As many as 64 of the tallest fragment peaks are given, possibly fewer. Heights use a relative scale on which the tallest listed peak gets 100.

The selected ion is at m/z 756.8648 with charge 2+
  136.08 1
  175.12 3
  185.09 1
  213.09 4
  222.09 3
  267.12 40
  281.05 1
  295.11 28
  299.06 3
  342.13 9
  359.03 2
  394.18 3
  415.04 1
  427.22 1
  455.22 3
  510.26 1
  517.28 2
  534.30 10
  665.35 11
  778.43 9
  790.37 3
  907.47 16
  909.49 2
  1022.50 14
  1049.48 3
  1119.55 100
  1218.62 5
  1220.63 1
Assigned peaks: y(1) +R 175.12 | y(4) +PVY 534.30 | y(5) +M 665.35 | y(6) +I 778.43 | y(7) +E 907.47 | y(8) +D 1022.50 | y(9) +P 1119.55 | y(10) +V 1218.62 | b(2) +MY 295.11 | b(3) +V 394.18 | y(4)-NH3 517.28 | a(2) 267.12 | internal PD-CO 185.09 | internal PD 213.09 | internal PDE 342.13 | internal PDEI 455.22 | imm(Y) 136.08
Best candidate: MYVPDEIMPVYR (99%)
Molecular formula: C69H105N15O19S2 | Monoisotopic mass: 1511.7153 Da | Error: -0.1 ppm | Explained intensity: 92% | Bond coverage: 8 of 11 | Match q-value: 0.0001 | Protein: Pyridoxal kinase (LOC113499034, A0A7E5W3S8) | Observed mass: 1511.715 Da | Residues whose order the peaks leave open: M1-Y2, P9-Y11

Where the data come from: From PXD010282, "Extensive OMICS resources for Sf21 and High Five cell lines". Species listed for the study: Spodoptera frugiperda and Trichoplusia ni. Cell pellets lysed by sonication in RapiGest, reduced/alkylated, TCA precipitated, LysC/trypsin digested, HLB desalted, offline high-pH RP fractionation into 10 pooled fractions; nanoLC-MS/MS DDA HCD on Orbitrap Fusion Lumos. Conditions of this sample: strain: High Five; material: cells; extract: tryptic peptides, high pH reversed-phase prefractionated; method: MaxQuant Andromeda peak list, HCD FTMS. The sample was digested using trypsin. The software merged each recognised isotope cluster into one peak at charge 1.